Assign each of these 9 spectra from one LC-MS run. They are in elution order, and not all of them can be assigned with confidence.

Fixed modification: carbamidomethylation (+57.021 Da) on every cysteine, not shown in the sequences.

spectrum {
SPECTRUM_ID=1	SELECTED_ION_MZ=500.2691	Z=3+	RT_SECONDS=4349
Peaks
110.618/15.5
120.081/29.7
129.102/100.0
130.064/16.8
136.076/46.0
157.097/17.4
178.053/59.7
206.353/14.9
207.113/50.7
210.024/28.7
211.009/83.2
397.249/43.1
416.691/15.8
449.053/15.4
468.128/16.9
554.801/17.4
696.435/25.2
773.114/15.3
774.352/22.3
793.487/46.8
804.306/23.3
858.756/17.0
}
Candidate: GVSFEDAPPPKLNK
Match confidence: 0.90
Mass error: +1.8 ppm | Cleavages seen: 4 of 13
Identified fragments: 696.435 [y6] | 793.487 [y7] | 397.249 [y7++] | 554.801 [y10++] | 157.097 [b2] | 129.102 [a2] | 120.081 [Imm-F]

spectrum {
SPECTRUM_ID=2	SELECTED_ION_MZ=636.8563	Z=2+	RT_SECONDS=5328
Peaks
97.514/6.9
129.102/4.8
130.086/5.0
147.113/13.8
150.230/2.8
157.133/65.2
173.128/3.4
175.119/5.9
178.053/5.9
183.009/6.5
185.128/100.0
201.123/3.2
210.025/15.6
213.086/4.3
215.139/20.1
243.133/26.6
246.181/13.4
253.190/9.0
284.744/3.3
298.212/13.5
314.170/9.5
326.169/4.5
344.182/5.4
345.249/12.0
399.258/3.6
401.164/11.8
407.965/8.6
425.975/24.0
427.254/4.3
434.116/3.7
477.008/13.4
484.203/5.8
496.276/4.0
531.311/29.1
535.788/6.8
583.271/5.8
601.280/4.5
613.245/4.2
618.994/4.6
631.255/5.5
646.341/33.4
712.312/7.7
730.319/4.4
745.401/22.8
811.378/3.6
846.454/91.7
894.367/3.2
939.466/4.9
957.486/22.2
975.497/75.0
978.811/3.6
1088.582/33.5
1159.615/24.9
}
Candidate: IAIETVDGEVVK
Match confidence: 0.99
Mass error: +0.6 ppm | Cleavages seen: 10 of 11
Identified fragments: 147.113 [y1] | 246.181 [y2] | 345.249 [y3] | 531.311 [y5] | 646.341 [y6] | 745.401 [y7] | 846.454 [y8] | 975.497 [y9] | 1088.582 [y10] | 1159.615 [y11] | 185.128 [b2] | 298.212 [b3] | 427.254 [b4] | 129.102 [y1-H2O] | 130.086 [y1-NH3] | 957.486 [y9-H2O] | 535.788 [y10-H2O++] | 157.133 [a2] | 399.258 [a4] | 173.128 [TV-CO internal] | 201.123 [TV internal] | 215.139 [IE-CO internal] | 243.133 [IE internal] | 314.170 [AIE internal] | 326.169 [IET-H2O internal] | 344.182 [IET internal] | 401.164 [VDGE internal]

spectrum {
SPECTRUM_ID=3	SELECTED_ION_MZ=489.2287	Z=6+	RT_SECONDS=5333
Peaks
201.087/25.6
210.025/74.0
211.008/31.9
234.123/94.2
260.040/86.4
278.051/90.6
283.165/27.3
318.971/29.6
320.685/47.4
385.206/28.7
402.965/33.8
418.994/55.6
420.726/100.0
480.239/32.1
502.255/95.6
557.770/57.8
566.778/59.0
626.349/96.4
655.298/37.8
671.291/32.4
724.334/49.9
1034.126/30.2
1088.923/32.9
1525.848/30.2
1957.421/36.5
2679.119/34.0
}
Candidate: NFAEGGAISYHHAQSPMEYAEATHRR
Match confidence: 0.60
Identified fragments: 320.685 [y5++] | 385.206 [y6++] | 420.726 [y7++] | 502.255 [y8++] | 566.778 [y9++] | 724.334 [y12++] | 557.770 [y9-H2O++] | 234.123 [a2]

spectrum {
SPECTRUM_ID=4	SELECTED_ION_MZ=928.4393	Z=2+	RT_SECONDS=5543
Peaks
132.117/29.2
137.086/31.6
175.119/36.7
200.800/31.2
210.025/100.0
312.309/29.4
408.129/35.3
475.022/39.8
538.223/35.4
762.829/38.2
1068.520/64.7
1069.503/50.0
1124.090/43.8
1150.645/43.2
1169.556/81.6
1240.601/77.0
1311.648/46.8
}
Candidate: LGVDCAATAEEMKAAYR
Match confidence: 0.90
Mass error: +2.0 ppm | Cleavages seen: 5 of 16
Identified fragments: 175.119 [y1] | 1068.520 [y9] | 1169.556 [y10] | 1240.601 [y11] | 1311.648 [y12]

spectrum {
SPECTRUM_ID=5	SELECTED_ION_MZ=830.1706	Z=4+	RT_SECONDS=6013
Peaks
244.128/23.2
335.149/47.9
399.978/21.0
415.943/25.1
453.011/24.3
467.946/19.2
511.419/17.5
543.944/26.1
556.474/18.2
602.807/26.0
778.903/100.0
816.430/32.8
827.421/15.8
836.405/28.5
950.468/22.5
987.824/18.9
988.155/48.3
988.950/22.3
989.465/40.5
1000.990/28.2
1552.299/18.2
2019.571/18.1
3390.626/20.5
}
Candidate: LDKPAVVDHDNITVEDPNRVGLNAATLDCR
Match confidence: 0.60
Identified fragments: 335.149 [y2] | 778.903 [y14++] | 836.405 [y15++] | 950.468 [y17++] | 1000.990 [y18++] | 987.824 [y27+++] | 602.807 [b11++] | 827.421 [y15-H2O++] | 244.128 [DK internal] | 988.155 [y27+++ 13C]

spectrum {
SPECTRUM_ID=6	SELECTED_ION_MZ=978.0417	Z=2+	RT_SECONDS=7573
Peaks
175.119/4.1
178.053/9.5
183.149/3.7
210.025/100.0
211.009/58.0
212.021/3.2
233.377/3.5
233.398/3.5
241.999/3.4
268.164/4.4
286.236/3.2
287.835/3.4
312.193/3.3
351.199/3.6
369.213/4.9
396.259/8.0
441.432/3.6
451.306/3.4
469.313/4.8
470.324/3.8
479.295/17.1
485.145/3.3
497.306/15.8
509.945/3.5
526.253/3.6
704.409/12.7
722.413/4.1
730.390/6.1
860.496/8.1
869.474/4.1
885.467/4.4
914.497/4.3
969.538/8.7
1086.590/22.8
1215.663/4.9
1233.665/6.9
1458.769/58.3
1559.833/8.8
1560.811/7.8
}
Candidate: KGPLTPQFPEGVPFTAIR
Match confidence: 0.90
Mass error: +0.6 ppm | Cleavages seen: 8 of 17
Identified fragments: 175.119 [y1] | 704.409 [y6] | 860.496 [y8] | 1086.590 [y10] | 1233.665 [y11] | 1458.769 [y13] | 1559.833 [y14] | 885.467 [y16++] | 396.259 [b4] | 497.306 [b5] | 722.413 [b7] | 869.474 [b8] | 1215.663 [y11-H2O] | 479.295 [b5-H2O] | 469.313 [a5] | 969.538 [p-NH3++] | 268.164 [GPL internal] | 312.193 [PLT internal] | 369.213 [GPLT internal]

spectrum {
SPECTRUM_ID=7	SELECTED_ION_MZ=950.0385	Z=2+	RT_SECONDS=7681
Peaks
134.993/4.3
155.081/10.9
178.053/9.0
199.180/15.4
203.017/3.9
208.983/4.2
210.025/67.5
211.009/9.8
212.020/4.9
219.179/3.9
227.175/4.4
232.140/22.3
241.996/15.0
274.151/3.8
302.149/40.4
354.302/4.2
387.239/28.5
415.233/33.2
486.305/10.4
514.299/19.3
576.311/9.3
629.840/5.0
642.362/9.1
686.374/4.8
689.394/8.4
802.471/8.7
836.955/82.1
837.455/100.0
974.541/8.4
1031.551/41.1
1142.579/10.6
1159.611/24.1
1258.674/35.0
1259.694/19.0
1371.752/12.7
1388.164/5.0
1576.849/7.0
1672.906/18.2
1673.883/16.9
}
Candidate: IIPGFIVQGGDILTKDGR
Match confidence: 0.99
Mass error: -0.1 ppm | Cleavages seen: 10 of 17
Identified fragments: 232.140 [y2] | 576.311 [y5] | 689.394 [y6] | 802.471 [y7] | 974.541 [y9] | 1031.551 [y10] | 1159.611 [y11] | 1258.674 [y12] | 629.840 [y12++] | 1371.752 [y13] | 686.374 [y13++] | 1672.906 [y16] | 836.955 [y16++] | 227.175 [b2] | 1142.579 [y11-NH3] | 199.180 [a2] | 155.081 [PG internal] | 302.149 [PGF internal] | 415.233 [IPGF internal] | 514.299 [PGFIV internal] | 642.362 [PGFIVQ internal] | 837.455 [y16++ 13C]

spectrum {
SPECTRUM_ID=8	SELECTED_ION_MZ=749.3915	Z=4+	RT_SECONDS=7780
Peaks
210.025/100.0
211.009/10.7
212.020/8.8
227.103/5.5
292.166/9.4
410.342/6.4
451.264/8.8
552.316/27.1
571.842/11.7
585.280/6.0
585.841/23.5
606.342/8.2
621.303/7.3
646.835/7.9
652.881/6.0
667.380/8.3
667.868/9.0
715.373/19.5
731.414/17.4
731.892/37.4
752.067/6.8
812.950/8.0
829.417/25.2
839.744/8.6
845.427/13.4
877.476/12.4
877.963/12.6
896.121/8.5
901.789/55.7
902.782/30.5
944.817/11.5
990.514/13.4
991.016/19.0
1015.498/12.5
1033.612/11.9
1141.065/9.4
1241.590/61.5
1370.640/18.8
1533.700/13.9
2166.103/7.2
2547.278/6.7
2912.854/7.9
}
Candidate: YKGIPRPAITNLHYEPEWNYTLYR
Match confidence: 0.90
Mass error: +6.0 ppm | Cleavages seen: 10 of 23
Identified fragments: 451.264 [y3] | 552.316 [y4] | 715.373 [y5] | 829.417 [y6] | 1015.498 [y7] | 1241.590 [y9] | 621.303 [y9++] | 1370.640 [y10] | 1533.700 [y11] | 901.789 [y22+++] | 292.166 [b2] | 606.342 [b11++] | 731.414 [b13++] | 812.950 [b14++] | 877.476 [b15++] | 990.514 [b17++] | 2166.103 [b18] | 227.103 [EP internal] | 991.016 [b17++ 13C]

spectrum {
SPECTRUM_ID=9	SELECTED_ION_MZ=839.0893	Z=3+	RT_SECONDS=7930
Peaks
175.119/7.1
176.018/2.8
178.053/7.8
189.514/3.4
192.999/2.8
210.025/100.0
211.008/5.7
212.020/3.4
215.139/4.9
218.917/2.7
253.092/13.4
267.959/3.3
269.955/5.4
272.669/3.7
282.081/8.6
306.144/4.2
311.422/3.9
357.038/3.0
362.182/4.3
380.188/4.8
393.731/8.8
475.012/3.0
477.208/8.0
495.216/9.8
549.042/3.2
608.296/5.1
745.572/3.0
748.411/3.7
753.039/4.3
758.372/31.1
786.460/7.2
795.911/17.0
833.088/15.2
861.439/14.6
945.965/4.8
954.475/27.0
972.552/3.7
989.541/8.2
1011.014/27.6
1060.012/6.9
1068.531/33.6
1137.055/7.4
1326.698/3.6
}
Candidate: EIHDLWMSTEKMLDLENRVR
Match confidence: 0.90
Mass error: +4.0 ppm | Cleavages seen: 9 of 19 | Protein: Uncharacterized protein (ECC02_009156, A0A7J6XUY3) | Location: 63-82
Identified fragments: 175.119 [y1] | 272.669 [y4++] | 786.460 [y6] | 393.731 [y6++] | 795.911 [y13++] | 861.439 [y14++] | 954.475 [y15++] | 1011.014 [y16++] | 1068.531 [y17++] | 1137.055 [y18++] | 758.372 [y18+++] | 380.188 [b3] | 495.216 [b4] | 608.296 [b5] | 945.965 [y15-NH3++] | 1060.012 [y17-NH3++] | 362.182 [b3-H2O] | 477.208 [b4-H2O] | 215.139 [a2] | 833.088 [p-H2O+++] | 253.092 [HD internal]

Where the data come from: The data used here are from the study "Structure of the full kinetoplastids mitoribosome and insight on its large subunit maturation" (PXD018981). Organisms in this study: Leishmania tarentolae and Trypanosoma cruzi cruzi. The proteins underwent trypsin digestion. The experiment used Q Exactive as its mass spectrometer.